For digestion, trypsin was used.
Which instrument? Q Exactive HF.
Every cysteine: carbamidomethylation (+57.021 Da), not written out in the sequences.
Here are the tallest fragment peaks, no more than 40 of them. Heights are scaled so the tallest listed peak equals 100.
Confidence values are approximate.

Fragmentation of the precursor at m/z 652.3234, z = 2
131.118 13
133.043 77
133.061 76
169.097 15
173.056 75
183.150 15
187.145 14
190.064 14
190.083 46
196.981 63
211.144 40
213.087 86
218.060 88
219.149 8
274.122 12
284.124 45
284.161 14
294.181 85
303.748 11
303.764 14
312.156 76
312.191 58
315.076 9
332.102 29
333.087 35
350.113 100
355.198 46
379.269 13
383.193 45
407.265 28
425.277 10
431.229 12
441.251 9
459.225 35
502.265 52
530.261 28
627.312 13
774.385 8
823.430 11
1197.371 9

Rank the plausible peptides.
APDVFPLTICGN
Match confidence: 0.99

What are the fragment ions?
y1 +N (133.061) | y2 +G (190.083) | y3 +C (350.113) | y7 (774.385) | b2 +AP (169.097) | b3 +D (284.124) | b4 +V (383.193) | b5 +F (530.261) | b6 +P (627.312) | y2-NH3 (173.056) | y3-H2O (332.102) | y3-NH3 (333.087) | b8-H2O (823.430) | a4 (355.198) | a5 (502.265) | internal-PLT-H2O (294.181) | internal-PDV (312.156) | internal-PLT (312.191) | internal-PLTI (425.277) | internal-PDVF (459.225) | immonium C(cam) (133.043)

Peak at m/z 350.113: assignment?
m/z 350.113 is assigned as y3, that is, the last 3 residues (CGN), charge 1+.

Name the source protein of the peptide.
Immunoglobulin heavy constant mu (IGHM, H9GZQ9), residues 135 to 146.